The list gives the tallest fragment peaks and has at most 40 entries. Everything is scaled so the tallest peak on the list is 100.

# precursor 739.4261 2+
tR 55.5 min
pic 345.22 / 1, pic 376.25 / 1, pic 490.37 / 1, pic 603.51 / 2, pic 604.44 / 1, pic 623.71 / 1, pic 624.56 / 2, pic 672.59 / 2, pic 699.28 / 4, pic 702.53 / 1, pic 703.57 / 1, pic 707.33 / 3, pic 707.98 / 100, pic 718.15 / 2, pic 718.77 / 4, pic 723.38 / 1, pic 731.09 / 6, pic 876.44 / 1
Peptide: [TMT6plex]-DGM[Oxidation]NIVLNK[TMT6plex]
Conf.: 80%
Other contenders: [TMT6plex]-TWSGDVINK[TMT6plex] (confidence 5%)
Peak labels (first sequence):
y2	490.37

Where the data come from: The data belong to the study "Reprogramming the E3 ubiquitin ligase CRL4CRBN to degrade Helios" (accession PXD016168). The material is from Homo sapiens. Experimental condition: run type: fraction series; strain: Jurkat; material: cells; health: T-cell acute lymphoblastic leukemia cell line; time: 4 hours; tmt channels: vehicle (DMSO) x3, ALV1 1 µM, ALV2 1 µM; fraction: 9. Proteins were digested with trypsin. Measured on Orbitrap Fusion Lumos (CID). Fragment m/z values are accurate only to about 0.5.